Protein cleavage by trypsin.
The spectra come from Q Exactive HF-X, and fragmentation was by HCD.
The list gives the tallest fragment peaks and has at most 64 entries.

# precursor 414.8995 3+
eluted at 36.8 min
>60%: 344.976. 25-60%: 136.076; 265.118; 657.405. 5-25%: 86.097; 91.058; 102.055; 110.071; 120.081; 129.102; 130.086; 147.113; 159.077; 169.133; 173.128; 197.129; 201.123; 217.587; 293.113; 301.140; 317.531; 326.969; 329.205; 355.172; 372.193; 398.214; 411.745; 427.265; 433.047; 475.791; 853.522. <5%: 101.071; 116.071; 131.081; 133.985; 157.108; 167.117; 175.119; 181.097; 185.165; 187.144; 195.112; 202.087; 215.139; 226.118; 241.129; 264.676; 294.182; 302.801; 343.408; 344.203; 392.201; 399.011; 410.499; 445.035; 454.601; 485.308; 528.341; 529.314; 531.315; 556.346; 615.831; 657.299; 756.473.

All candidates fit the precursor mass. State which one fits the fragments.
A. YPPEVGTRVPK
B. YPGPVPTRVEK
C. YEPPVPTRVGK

The answer is C. Series b and y, matched ions: 4 for A, 2 for B and 8 for C.

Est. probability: 0.99
Fragment ions:
147.113 y1
657.405 y6
329.205 y6^2
756.473 y7
853.522 y8
427.265 y8^2
475.791 y9^2
317.531 y9^3
293.113 b2
129.102 y1-18
130.086 y1-17
531.315 y10-18^2
265.118 a2
294.182 int(PPV)
102.055 E immonium
136.076 Y immonium